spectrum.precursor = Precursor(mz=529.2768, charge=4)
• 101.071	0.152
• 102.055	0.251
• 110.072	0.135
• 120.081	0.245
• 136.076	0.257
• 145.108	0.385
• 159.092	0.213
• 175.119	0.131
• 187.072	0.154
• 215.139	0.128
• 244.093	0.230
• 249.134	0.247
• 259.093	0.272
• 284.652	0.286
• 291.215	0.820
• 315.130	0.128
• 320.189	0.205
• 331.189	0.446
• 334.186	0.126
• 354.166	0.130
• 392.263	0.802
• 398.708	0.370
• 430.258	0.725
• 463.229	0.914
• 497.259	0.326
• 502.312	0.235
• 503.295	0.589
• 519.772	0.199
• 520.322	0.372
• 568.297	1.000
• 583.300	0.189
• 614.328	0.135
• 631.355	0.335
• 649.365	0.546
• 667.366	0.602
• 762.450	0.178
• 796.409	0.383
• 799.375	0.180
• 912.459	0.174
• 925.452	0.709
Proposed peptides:
1) [iTRAQ4plex]-HSQAVEELADQLEQTK[iTRAQ4plex]: 0.99
PTMs: an iTRAQ 4-plex tag on the N-terminus and an iTRAQ 4-plex tag on K16 | Chemical formula: C84[13C]6H148N24[15N]2O32 | Monoisotopic mass: 2113.0895 Da | Precursor error: -5.4 ppm | Intensity explained: 77% | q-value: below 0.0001 | Protein: Myosin-9 (Myh9, Q8VDD5) | Neutral mass: 2113.078 Da
Fragment matches: 101.071 -> immonium Q, 102.055 -> immonium E, 110.072 -> immonium H, 145.108 -> tag ion, 187.072 -> int. AD, 244.093 -> int. DQ, 249.134 -> b3++, 259.093 -> int. EE, 284.652 -> b4++, 291.215 -> y1, 315.130 -> int. ADQ, 334.186 -> b5++, 392.263 -> y2, 398.708 -> b6++, 463.229 -> b7++, 497.259 -> b3, 502.312 -> y3-H2O, 503.295 -> y3-NH3, 519.772 -> b8++, 520.322 -> y3, 568.297 -> b4, 631.355 -> y4-H2O, 649.365 -> y4, 667.366 -> b5, 762.450 -> y5, 796.409 -> b6, 925.452 -> b7

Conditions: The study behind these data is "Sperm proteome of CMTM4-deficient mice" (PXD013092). Organism: Mus musculus. Conditions of this sample: material: sperm; itraq mix: Cmtm4 knockout and wild type. Peptides were generated by digestion with trypsin. Analysis was carried out on Q Exactive.